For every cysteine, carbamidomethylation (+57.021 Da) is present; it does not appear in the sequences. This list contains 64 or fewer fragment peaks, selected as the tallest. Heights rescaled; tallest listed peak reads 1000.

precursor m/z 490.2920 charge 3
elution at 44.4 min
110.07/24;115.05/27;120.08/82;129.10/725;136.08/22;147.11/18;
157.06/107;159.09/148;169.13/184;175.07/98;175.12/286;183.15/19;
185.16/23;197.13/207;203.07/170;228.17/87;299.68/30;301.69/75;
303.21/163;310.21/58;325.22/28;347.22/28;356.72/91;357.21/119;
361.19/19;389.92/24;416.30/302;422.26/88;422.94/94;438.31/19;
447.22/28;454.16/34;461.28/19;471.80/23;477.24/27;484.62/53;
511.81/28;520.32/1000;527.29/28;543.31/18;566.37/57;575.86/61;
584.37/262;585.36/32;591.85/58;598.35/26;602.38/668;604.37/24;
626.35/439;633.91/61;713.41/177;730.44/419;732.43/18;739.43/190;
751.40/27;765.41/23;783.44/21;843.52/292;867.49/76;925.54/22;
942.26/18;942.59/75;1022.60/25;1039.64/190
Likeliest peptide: SDVKPVIQWLKR (99%)
Mods: none | Monoisotopic mass: 1467.8562 Da | Mass error: -1.4 ppm | Explained intensity: 79% | Cleavages seen: 11 of 11 | Protein: Fibroblast growth factor receptor-like 1 (FGFRL1, Q8N441) | Precursor neutral mass: 1467.854 Da | Order taken from the database: none
Interpreted peaks: y8(2+) at 520.32, y4 at 602.38, b6 at 626.35, y5 at 730.44, y3 at 416.30, y6 at 843.52, y1 at 175.12, y9(2+) at 584.37, internal PV at 197.13, y8 at 1039.64, b7 at 739.43, internal PV-28 at 169.13, y5-17 at 713.41, b2 at 203.07, y2 at 303.21, imm W at 159.09, y5-17(2+) at 357.21, a2 at 175.07, y10(3+) at 422.94, y6(2+) at 422.26, internal VK at 228.17, b8 at 867.49, y4(2+) at 301.69, y7 at 942.59, y9-17(2+) at 575.86, y10(2+) at 633.91, internal PVI at 310.21, precursor-17(3+) at 484.62, y8-17(2+) at 511.81, internal VKP at 325.22, a6 at 598.35, y9(3+) at 389.92, y7(2+) at 471.80, internal KPVI at 438.31, y11(3+) at 461.28

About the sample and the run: Species sampled: Homo sapiens. The protein sample was treated with trypsin for digestion. Fragmented by HCD.